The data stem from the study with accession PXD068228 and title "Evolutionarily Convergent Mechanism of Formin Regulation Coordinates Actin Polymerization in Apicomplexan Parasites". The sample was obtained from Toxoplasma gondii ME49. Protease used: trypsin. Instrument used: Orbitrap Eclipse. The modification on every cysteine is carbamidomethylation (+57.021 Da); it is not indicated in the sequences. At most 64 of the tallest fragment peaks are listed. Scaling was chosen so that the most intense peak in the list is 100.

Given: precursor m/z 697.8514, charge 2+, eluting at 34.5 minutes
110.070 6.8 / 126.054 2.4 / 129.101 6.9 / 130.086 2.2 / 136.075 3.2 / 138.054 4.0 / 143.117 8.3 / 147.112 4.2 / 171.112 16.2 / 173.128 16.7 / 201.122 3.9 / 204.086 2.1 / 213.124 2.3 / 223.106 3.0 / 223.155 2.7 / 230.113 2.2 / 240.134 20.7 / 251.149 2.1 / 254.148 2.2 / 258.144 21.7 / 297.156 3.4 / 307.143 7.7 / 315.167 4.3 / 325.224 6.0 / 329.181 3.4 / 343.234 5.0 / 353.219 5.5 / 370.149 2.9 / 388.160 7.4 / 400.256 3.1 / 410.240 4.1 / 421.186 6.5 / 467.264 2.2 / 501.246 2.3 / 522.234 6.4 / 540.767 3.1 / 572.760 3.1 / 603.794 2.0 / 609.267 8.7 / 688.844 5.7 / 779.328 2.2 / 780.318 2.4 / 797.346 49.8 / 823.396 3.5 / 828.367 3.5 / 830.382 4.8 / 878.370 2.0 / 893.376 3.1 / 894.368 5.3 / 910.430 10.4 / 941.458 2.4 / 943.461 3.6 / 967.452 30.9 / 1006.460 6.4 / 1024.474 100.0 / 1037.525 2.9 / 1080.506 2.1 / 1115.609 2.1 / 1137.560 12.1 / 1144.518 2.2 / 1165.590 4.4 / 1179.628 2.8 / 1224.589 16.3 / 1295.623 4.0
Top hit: VASIGGITSSTNCK
Confidence in the match: 99%
Theoretical neutral mass: 1393.6871 Da; Error: +0.8 ppm; Species: Toxoplasma gondii; Neutral mass: 1393.688 Da
Labelled peaks: 147.11: y1, 307.14: y2, 421.19: y3, 522.23: y4, 609.27: y5, 797.35: y7, 910.43: y8, 967.45: y9, 1024.47: y10, 1137.56: y11, 1224.59: y12, 1295.62: y13, 171.11: b2, 258.14: b3, 129.10: y1-H2O, 130.09: y1-NH3, 779.33: y7-H2O, 780.32: y7-NH3, 1006.46: y10-H2O, 603.79: y12-H2O++, 240.13: b3-H2O, 353.22: b4-H2O, 410.24: b5-H2O, 467.26: b6-H2O, 143.12: a2, 688.84: p-H2O++, 173.13: internal SI-CO, 201.12: internal SI, 315.17: internal SIGG, 329.18: internal ASIG